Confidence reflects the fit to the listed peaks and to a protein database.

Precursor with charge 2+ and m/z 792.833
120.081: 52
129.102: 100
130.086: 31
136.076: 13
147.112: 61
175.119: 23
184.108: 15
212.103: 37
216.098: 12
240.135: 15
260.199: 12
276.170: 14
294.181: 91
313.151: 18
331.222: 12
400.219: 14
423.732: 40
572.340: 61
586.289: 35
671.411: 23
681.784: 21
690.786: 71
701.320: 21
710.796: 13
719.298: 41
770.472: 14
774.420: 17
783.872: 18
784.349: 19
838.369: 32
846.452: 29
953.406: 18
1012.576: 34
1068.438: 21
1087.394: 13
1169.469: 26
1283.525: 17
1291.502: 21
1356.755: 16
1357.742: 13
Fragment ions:
120.081  imm(F)
129.102  y1-H2O+
130.086  y1-NH3+
136.076  imm(Y)
147.112  y1+
184.108  int. PN-CO
212.103  int. PN
216.098  int. NT
276.170  y2-H2O+
294.181  y2+
313.151  int. PNT
586.289  y4+
681.784  y11-H2O++
690.786  y11++
701.320  y5+
710.796  y12-NH3++
719.298  y12++
838.369  y6+
953.406  y7+
1068.438  y8+
1169.469  y9+
1283.525  y10+
1291.502  b11+
Ranking: {"FGPNTDDHDYEFK": "confident, 99%"}
PTMs: none; Share of listed intensity explained: 68%

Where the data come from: The biological material was derived from Maribacter sp. MAR_2009_72. Recorded for this sample: strain: MAR_2009_72 (DSM 29384); material: cells; medium: HaHa_100V with 0.3 g/L casamino acids; treatment: galactose; dose: 2 g/L; time: harvest at OD600 0.25. Digestion protease: trypsin. Measured on Q Exactive HF (HCD).